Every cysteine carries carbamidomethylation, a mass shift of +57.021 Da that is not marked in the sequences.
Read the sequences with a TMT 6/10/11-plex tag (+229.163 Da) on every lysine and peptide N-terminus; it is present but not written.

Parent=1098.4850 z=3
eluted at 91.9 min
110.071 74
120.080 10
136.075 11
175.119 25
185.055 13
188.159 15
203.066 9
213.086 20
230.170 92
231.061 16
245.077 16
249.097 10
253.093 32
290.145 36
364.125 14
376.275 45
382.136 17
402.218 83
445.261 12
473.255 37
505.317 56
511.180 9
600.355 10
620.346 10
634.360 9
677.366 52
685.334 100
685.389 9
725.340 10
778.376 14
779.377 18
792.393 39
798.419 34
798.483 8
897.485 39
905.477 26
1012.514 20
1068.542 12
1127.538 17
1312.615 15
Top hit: GDAPDLVDDGEDESAEHDEYIDGDEK
Confidence: confident
Modifications: only the fixed ones | Theoretical neutral mass: 3292.4421 Da | Bonds covered: 16 of 25 | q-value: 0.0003 | Protein's organism: Homo sapiens
Identified fragments: 110.07 = imm. H; 136.08 = imm. Y; 203.07 = internal-DD-CO; 213.09 = internal-PD; 230.17 = whole tag; 231.06 = internal-DD; 245.08 = internal-ED; 253.09 = internal-HD; 364.13 = internal-EHD-H2O; 376.28 = y1; 382.14 = internal-EHD; 402.22 = b2; 445.26 = a3; 473.26 = b3; 505.32 = y2; 511.18 = internal-EHDE; 620.35 = y3; 677.37 = y4; 685.33 = b5; 725.34 = y10++; 792.39 = y5; 798.42 = b6; 897.49 = b7; 905.48 = y6; 1012.51 = b8; 1068.54 = y7; 1127.54 = b9; 1312.62 = y9

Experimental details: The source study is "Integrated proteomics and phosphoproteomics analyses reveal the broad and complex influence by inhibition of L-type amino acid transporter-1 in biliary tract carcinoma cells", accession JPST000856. The sample was prepared from Homo sapiens. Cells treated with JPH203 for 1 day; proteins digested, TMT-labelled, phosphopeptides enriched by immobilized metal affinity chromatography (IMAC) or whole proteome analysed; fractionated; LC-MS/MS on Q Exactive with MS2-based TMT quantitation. Sample conditions: strain: KKU-213; material: biliary tract cancer cells; extract: whole proteome. Cleavage enzyme: trypsin. For these measurements the instrument was Q Exactive.